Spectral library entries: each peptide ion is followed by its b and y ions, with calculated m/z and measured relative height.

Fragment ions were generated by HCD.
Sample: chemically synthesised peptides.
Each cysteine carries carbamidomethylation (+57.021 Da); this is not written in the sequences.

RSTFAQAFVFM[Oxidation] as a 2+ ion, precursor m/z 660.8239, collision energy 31
'166.05','65'(y1) '282.15','1'(b5²⁺) '313.12','100'(y2)
'346.18','7'(b6²⁺) '381.70','14'(b7²⁺) '412.19','8'(y3)
'455.23','5'(b8²⁺) '492.26','3'(b4) '504.77','1'(b9²⁺)
'559.26','3'(y4) '563.29','5'(b5) '691.35','14'(b6)
'762.39','25'(b7) '909.46','46'(b8) '1008.53','67'(b9)
'1155.59','20'(b10)

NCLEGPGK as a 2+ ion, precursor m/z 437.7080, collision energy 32
'147.11','41'(y1) '204.13','10'(y2) '275.08','35'(b2)
'301.19','38'(y3) '358.21','100'(y4) '487.25','77'(y5)
'600.34','77'(y6)

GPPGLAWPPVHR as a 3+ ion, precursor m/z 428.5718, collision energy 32
'155.08','38'(b2) '175.12','11'(y1) '252.13','3'(b3)
'254.65','6'(y4²⁺) '303.18','24'(y5²⁺) '309.16','2'(b4)
'312.18','4'(y2) '396.22','2'(y6²⁺) '411.25','4'(y3)
'422.24','3'(b5) '493.28','9'(b6) '508.30','49'(y4)
'516.79','1'(y9²⁺) '565.32','3'(y10²⁺) '605.35','100'(y5)
'679.36','6'(b7) '791.43','19'(y6) '862.47','13'(y7)
'975.55','2'(y8) '1032.57','5'(y9)

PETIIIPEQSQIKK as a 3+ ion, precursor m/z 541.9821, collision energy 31
'147.11','9'(y1) '227.10','30'(b2) '275.21','5'(y2)
'302.19','1'(y5²⁺) '328.15','18'(b3) '366.22','2'(y6²⁺)
'388.29','2'(y3) '430.75','1'(y7²⁺) '441.23','45'(b4)
'479.27','100'(y8²⁺) '516.35','2'(y4) '535.81','9'(y9²⁺)
'554.32','65'(b5) '592.36','4'(y10²⁺) '603.38','12'(y5)
'648.90','2'(y11²⁺) '667.40','17'(b6) '699.42','8'(y12²⁺)
'731.44','15'(y6) '763.94','3'(y13²⁺) '764.46','3'(b7)
'860.48','10'(y7) '957.54','69'(y8) '1070.62','4'(y9)
'1183.70','2'(y10)

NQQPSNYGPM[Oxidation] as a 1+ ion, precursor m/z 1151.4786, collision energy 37
'166.05','12'(y1) '243.11','38'(b2) '263.11','100'(y2)
'320.13','48'(y3) '371.17','21'(b3) '483.19','14'(y4)
'597.23','1'(y5) '684.27','2'(y6) '781.32','5'(y7)
'832.36','1'(b7)